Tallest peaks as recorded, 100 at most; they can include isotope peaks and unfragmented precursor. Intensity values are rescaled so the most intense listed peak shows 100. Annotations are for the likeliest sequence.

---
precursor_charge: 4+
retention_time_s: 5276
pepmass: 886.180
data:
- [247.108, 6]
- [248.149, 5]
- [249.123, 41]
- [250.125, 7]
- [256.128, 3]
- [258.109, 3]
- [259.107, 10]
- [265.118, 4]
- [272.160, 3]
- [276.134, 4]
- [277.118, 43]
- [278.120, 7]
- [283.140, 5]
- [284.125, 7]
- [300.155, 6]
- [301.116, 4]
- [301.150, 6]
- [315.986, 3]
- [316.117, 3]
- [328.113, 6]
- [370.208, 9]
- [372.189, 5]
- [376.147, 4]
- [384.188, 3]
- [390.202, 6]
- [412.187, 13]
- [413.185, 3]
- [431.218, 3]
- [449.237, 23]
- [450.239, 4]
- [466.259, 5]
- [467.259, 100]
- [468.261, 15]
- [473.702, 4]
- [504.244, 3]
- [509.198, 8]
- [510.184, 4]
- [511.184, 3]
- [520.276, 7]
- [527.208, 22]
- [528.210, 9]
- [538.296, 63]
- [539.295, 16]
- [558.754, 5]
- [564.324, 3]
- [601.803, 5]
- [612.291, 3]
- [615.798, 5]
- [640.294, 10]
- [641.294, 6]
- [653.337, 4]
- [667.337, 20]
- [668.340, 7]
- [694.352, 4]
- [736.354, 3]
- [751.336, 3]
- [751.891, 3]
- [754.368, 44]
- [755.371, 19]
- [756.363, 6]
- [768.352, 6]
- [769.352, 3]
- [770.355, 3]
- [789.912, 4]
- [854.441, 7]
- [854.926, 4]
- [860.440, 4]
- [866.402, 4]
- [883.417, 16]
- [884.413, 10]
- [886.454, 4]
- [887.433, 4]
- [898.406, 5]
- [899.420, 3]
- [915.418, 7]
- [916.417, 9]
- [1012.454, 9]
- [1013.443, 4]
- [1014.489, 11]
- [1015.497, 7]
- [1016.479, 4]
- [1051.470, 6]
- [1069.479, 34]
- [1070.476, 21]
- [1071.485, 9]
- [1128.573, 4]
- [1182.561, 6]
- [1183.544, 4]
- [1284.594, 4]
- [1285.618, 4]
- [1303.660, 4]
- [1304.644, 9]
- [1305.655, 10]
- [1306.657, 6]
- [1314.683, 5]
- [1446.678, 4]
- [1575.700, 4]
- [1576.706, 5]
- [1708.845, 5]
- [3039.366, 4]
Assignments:
m/z 247.108: int. YT-H2O
m/z 249.123: a_2
m/z 250.125: a_2 isotope
m/z 258.109: int. EQ
m/z 259.107: b_2-H2O
m/z 265.118: int. YT
m/z 272.160: int. TLG
m/z 276.134: int. GAF
m/z 277.118: b_2
m/z 278.120: b_2 isotope
m/z 283.140: int. PGQ
m/z 284.125: int. PEG
m/z 300.155: int. VAE
m/z 301.116: int. GQD
m/z 370.208: y_3
m/z 372.189: b_3-H2O
m/z 390.202: b_3
m/z 467.259: y_4
m/z 468.261: y_4 isotope
m/z 527.208: int. PEGQD
m/z 528.210: int. PEGQD isotope
m/z 538.296: y_5
m/z 539.295: y_5 isotope
m/z 640.294: int. PEGQDI
m/z 641.294: int. PEGQDI isotope
m/z 667.337: y_6
m/z 668.340: y_6 isotope
m/z 736.354: y_7-H2O
m/z 754.368: y_7
m/z 755.371: y_7 isotope
m/z 883.417: y_8
m/z 884.413: y_8 isotope
m/z 898.406: b_8-H2O
m/z 916.417: b_8
m/z 1012.454: y_9
m/z 1051.470: y_10-H2O
m/z 1069.479: y_10
m/z 1070.476: y_10 isotope
m/z 1071.485: y_10 2nd isotope
m/z 1182.561: y_11
m/z 1304.644: y_24-H2O++
m/z 1446.678: y_13
m/z 1575.700: y_14
m/z 1576.706: y_14 isotope
Call: EFLPEGQDIGAFVAEQK[+8.0142]VEYTLGEESEAPGQR[+10.0083] (prob. 90%)
Calculated mass: 3540.7015 Da
Intensity explained: 70%
Cleavages seen: 14 of 31
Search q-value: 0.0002
Organism: Homo sapiens
Observed mass: 3540.691 Da
Order taken from the database: E1-F2, P4-D8, I9-V18, Y20-T21, G30-R32

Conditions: The biological source of the sample is Homo sapiens. The study identifies proteins bound to the translation initiation factor eIF4A1 in HEK293 cells. Lysates from unlabelled naive cells and heavy-labelled cells expressing SBP-tagged eIF4A1 were subjected to streptavidin pulldown and pooled for a single SILAC LC-MS/MS analysis. Sample details: strain: HEK293; material: cells; extract: streptavidin pulldown; silac mix: light naive cells vs heavy SBP-tagged eIF4A1-expressing cells. Digestion enzyme: trypsin. The measurements were made on Q Exactive.